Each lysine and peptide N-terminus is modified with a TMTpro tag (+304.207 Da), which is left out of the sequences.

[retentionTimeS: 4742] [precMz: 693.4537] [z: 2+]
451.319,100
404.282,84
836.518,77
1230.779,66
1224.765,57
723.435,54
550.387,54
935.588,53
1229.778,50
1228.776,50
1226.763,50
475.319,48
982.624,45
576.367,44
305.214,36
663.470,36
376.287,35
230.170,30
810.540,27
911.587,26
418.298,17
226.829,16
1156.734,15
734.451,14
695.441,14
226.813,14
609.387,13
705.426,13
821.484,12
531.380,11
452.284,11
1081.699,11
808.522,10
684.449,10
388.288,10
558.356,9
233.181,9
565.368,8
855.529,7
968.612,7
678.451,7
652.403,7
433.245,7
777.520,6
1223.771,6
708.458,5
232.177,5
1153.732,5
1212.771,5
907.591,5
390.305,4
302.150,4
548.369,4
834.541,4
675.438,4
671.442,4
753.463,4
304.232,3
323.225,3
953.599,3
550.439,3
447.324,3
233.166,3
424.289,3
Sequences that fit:
1. VATFLVK (confidence 99%)
Molecular formula: C54[13C]14H114N10[15N]4O15
Error: -0.8 ppm
Precursor neutral mass: 1384.893 Da
Order not fixed by the main ion series: none
Interpreted peaks:
305.214,tag ion
376.287,a1
404.282,b1
433.245,ATFL internal
447.324,a2
451.319,y1
475.319,b2
548.369,a3
550.387,y2
558.356,b3-H2O
576.367,b3
663.470,y3
684.449,precursor-H2O(2+)
695.441,a4
705.426,b4-H2O
723.435,b4
808.522,a5
810.540,y4
836.518,b5
907.591,a6
911.587,y5
935.588,b6
982.624,y6
Probably mixed in: LIFVGTK, 2+, precursor 693.45. Ions: b2 531.380, y3 609.387, b3 678.451, y4 708.458, b4 777.520, b5 834.541, y5 855.529, y6 968.612

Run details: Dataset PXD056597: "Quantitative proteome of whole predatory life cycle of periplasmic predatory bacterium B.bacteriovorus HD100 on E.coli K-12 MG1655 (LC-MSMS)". The sample material stems from Bdellovibrio bacteriovorus HD100. Experimental condition: strain: HD100 and K-12 MG1655; material: cell pellet; genotype: wild type; medium: Ca/HEPES buffer. Peptides were generated by digestion with trypsin. Instrument: Orbitrap Fusion Lumos.